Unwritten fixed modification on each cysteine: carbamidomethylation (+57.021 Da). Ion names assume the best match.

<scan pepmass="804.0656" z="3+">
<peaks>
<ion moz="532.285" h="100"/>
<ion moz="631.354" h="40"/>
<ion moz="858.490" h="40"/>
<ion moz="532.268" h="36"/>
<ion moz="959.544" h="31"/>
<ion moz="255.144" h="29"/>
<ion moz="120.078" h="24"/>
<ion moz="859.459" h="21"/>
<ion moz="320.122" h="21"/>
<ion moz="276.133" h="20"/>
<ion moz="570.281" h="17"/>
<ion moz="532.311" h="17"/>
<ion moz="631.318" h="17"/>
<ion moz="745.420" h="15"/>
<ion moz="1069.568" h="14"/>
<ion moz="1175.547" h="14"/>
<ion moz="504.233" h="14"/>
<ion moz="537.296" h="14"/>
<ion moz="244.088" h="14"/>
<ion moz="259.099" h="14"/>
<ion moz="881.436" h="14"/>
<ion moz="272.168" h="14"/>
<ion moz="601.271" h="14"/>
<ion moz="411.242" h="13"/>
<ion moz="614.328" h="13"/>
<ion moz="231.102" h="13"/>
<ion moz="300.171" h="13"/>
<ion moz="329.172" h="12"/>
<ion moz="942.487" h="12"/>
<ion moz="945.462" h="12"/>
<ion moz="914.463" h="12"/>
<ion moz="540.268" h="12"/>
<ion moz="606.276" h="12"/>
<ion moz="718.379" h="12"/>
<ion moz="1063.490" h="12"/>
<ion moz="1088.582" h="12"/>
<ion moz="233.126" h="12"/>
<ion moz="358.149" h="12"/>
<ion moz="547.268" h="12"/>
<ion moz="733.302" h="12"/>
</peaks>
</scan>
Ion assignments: 272.168 [y2]; 532.285 [y4]; 631.354 [y5]; 858.490 [y7]; 320.122 [b3]; 504.233 [b5]; 945.462 [b9]; 1175.547 [b11]; 255.144 [y2-NH3]; 614.328 [y5-NH3]; 942.487 [y8-NH3]; 1069.568 [y9-H2O]; 276.133 [internal FQ]; 120.078 [Imm-F]
Interpretation: FDGALNVDLTEFQTNLVPYPR with an M+1 precursor (confidence 0.90)
PTMs: none; Chemical formula: C110H165N27O34; Intensity explained: 48%; Backbone bonds with an ion: 8 of 20; Measured neutral mass: 2409.175 Da (M+1 peak); Residues the ladder does not order: F1-G3, A4-L5, N6-L9, T10-E11, F12-T14, N15-L16, P18-Y19, P20-R21

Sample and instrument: Sampled organism(s): Homo sapiens. Conditions of this sample: material: induced pluripotent stem cells; strain: 32R1-P32. The digesting enzyme was trypsin. Analysis was carried out on TripleTOF 5600.